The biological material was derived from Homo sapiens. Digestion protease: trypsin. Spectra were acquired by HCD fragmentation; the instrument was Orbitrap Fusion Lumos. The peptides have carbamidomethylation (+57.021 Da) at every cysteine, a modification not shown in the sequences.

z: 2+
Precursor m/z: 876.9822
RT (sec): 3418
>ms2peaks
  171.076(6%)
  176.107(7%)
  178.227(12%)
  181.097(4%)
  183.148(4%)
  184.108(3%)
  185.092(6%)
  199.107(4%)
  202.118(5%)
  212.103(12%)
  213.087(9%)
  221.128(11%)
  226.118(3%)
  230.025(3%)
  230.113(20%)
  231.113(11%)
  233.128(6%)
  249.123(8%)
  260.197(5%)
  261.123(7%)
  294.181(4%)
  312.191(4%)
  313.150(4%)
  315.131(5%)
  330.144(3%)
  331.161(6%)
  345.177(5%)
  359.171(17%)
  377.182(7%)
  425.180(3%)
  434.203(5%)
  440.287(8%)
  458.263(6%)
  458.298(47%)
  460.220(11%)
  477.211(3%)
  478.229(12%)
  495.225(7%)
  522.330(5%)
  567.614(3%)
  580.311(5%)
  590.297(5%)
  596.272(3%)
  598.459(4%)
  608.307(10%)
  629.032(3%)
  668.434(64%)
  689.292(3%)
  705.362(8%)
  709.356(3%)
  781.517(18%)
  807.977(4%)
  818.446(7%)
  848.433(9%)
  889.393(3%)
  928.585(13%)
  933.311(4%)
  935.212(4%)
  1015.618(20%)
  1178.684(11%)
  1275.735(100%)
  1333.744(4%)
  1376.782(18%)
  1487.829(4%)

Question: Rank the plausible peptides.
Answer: FTQTPYSFLPLPTIK [confident, 99%]

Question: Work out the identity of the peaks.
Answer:
260.20 y2
458.30 y4
668.43 y6
781.52 y7
928.59 y8
1015.62 y9
1178.68 y10
1275.74 y11
1376.78 y12
249.12 b2
377.18 b3
478.23 b4
440.29 y4-H2O
231.11 b2-H2O
359.17 b3-H2O
460.22 b4-H2O
221.13 a2
181.10 int(TP-H2O)
199.11 int(TP)
202.12 int(TQ-CO)
212.10 int(TQ-H2O)
230.11 int(TQ)
233.13 int(PY-CO)
261.12 int(PY)
294.18 int(LPT-H2O)
312.19 int(LPT)
313.15 int(TQT-H2O)
331.16 int(TQT)
495.23 int(PYSF)
522.33 int(PLPTI)
608.31 int(PYSFL)
705.36 int(PYSFLP)

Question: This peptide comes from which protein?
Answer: Basement membrane-specific heparan sulfate proteoglycan core protein (HSPG2, P98160), residues 3666 to 3680.

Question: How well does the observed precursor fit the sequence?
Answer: By calculation the m/z is 876.9822, which means an error of 0.0 ppm.

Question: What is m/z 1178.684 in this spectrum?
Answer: The peak at m/z 1178.684 belongs to y10, i.e. the last 10 residues (YSFLPLPTIK), charge 1+.